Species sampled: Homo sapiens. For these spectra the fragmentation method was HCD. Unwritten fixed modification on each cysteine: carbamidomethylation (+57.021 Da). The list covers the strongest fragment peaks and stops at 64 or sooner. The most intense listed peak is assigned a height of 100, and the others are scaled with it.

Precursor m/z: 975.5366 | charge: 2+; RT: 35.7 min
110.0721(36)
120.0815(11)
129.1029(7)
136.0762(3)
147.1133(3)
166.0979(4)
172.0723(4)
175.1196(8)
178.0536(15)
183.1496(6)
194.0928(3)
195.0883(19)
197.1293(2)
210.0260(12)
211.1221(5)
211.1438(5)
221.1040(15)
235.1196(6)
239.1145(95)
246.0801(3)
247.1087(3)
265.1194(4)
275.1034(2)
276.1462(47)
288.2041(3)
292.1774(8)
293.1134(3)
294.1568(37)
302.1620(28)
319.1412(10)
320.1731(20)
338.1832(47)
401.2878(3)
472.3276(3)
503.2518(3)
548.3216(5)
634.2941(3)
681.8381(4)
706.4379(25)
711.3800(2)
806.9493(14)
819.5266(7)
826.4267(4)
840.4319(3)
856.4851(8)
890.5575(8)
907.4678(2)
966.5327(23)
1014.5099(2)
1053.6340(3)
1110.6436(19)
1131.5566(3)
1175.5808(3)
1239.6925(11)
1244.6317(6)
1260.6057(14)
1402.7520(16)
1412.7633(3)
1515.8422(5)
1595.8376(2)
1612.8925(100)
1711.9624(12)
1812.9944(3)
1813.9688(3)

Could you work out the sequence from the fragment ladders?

Taking the precursor at m/z 975.5366 with its charge of 2+, we get a neutral mass of 1949.059 Da.

y ladder, read from the C-terminal end, beginning with water plus a proton (19.018):
y1 175.1196: +156.1018 = R
y2 288.2041: +113.0845 = L/I
y3 401.2878: +113.0837 = L/I
y4 472.3276: +71.0398 = A
y6 706.4379: +234.1103 = a gap that may be A + Y, or F + S, or H + P (this step gives no order)
y7 819.5266: +113.0887 = L/I
y8 890.5575: +71.0309 = A
y9 1053.6340: +163.0765 = Y
y10 1110.6436: +57.0096 = G
y11 1239.6925: +129.0489 = E
y12 1402.7520: +163.0595 = Y
y13 1515.8422: +113.0902 = L/I
y14 1612.8925: +97.0503 = P
y15 1711.9624: +99.0699 = V
y16 1812.9944: +101.0320 = T
MH+ exceeds the last y ion by 137.07, corresponding to H

b fragments, read from the N-terminus, starting with one proton (1.007):
b2 239.1145: +238.1072 = a gap that may be H + T (this step gives no order)
b3 338.1832: +99.0687 = V
b5 548.3216: +210.1384 = a gap that may be L/I + P (this step gives no order)
b6 711.3800: +163.0584 = Y
b7 840.4319: +129.0519 = E
b(n) 1131.5566: +291.1247 = a gap that may be Q + Y (this step gives no order)
b(n) 1244.6317: +113.0751 = L/I

Putting the steps together: HTVPLYEGYAL(234.1103 Da)ALLR. This is not a full sequence. Read L as L or I.

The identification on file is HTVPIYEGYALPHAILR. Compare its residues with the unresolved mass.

234.1103 Da is PH, whose residues add up to 234.112.
Its calculated mass is 1949.052 Da, and the precursor gives 1949.059.

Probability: 0.99
Marked peaks:
  1612.8925 y14
  239.1145 b2
  338.1832 b3
  110.0721 imm H
  706.4379 y6
  966.5327 precursor-H2O²⁺
  320.1731 b3-H2O
  1110.6436 y10
  1402.7520 y12
  221.1040 b2-H2O
  806.9493 y14²⁺
  1711.9624 y15
  1239.6925 y11
  175.1196 y1
  890.5575 y8
  856.4851 y15²⁺
  819.5266 y7
  183.1496 int PI-CO
  1244.6317 b11
  235.1196 int PH
  211.1438 int PI
  548.3216 b5
  211.1221 a2
  1515.8422 y13
  265.1194 int YE-CO
  1812.9944 y16
  288.2041 y2
  840.4319 b7
  503.2518 int PIYE
  293.1134 int YE
  472.3276 y4
  1131.5566 b10
  1053.6340 y9
  136.0762 imm Y
  401.2878 y3
  197.1293 int VP
  711.3800 b6
  275.1034 int YE-H2O